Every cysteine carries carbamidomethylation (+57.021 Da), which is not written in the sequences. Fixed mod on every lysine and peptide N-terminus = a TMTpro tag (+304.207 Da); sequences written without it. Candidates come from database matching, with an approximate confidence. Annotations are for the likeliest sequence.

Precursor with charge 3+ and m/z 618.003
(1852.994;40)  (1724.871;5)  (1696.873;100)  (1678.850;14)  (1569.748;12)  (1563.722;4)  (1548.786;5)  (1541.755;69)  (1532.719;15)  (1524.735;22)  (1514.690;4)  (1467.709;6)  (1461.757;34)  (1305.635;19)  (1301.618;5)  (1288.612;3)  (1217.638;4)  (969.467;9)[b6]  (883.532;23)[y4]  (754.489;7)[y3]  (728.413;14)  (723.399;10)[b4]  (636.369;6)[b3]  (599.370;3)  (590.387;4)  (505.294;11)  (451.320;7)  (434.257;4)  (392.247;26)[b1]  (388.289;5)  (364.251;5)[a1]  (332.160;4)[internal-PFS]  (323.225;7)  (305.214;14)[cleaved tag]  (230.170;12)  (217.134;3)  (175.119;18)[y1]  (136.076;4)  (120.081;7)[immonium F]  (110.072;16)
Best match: SPFSMDEFKR (high, 99%)
Molecular formula: C71[13C]14H132N16[15N]4O23S
Backbone bonds with an ion: 6 of 9
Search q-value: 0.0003
Observed mass: 1850.987 Da
Residues whose order the peaks leave open: P2-F3, M5-D6, F8-K9

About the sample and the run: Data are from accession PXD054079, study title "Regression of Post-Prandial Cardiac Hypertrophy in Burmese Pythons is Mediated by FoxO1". Taxon: Python bivittatus. Sample conditions: material: heart ventricle tissue; mixed: pooled feeding timepoints (TMT multiplex). Enzyme used for proteolysis: trypsin. The instrument in this experiment was Q Exactive HF-X. Fragment peaks have been charge-reduced to 1+ wherever their charge could be determined.